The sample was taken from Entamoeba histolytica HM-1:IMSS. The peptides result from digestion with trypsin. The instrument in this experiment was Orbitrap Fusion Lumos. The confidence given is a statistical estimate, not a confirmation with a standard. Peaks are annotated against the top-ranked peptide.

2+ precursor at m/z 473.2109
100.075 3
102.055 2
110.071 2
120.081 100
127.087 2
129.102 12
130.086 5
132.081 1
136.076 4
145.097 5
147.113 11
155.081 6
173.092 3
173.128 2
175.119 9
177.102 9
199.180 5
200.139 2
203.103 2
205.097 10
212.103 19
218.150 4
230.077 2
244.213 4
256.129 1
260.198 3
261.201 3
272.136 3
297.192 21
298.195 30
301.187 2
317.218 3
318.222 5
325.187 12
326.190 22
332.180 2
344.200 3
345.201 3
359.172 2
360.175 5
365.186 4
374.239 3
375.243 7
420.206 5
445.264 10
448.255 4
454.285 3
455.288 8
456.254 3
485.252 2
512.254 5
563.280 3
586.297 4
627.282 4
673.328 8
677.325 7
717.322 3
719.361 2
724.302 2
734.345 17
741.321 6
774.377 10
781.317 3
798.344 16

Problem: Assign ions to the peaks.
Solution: Imm-F 120.081, y1-18 129.102, y1-17 130.086, y1 147.113, a2 177.102, y2-18 200.139, b2 205.097, y2 218.150, y3-64 301.187, y3 365.186, y4-64 448.255, y4 512.254, y5-64 563.280, y5 627.282, y6-64 677.325, y6-17 724.302, y7-64 734.345, y6 741.321, y7-17 781.317, y7 798.344

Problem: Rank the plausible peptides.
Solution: FGNDFM(+15.99)AK [0.99]